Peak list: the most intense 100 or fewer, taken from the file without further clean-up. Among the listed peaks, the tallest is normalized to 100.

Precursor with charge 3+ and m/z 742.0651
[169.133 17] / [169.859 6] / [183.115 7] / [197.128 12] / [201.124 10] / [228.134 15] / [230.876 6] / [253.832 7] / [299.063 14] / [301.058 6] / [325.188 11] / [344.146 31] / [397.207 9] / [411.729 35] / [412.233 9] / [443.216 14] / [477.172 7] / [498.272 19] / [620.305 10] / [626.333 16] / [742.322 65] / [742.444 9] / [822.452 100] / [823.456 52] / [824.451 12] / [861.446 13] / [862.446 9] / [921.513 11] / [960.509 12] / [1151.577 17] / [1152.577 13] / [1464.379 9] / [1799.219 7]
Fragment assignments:
| m/z | ion |
|---|---|
| 498.272 | y4 |
| 626.333 | y5 |
| 822.452 | y7 |
| 411.729 | y7^2 |
| 921.513 | y8 |
| 1151.577 | y10 |
| 201.124 | b2 |
| 620.305 | b5 |
| 861.446 | b8 |
| 960.509 | b9 |
| 183.115 | b2-H2O |
| 169.133 | int(VP-CO) |
| 197.128 | int(VP) |
| 228.134 | int(VQ) |
| 325.188 | int(PVQ) |
| 344.146 | int(LDD) |
| 443.216 | int(VLDD) |
| 412.233 | y7^2 iso1 |
| 823.456 | y7 iso1 |
| 862.446 | b8 iso1 |
| 1152.577 | y10 iso1 |
Candidate sequences:
1) ISYQQLGAVLDDVPVQGFFK (confidence 0.90)
PTMs: none
Elemental formula: C104H158N24O30
Precursor mass error: +7.1 ppm
Matched intensity: 73%
Bond coverage: 9 of 19
Protein match: Protein RRP5 homolog (Pdcd11, Q6NS46)
Species: Mus musculus
Order taken from the database: I1-S2, Y3-Q5, L6-A8, P14-V15, G17-K20

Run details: Origin (species): Mus musculus. The peptides result from digestion with trypsin. Instrument and fragmentation method: Q Exactive Plus, HCD.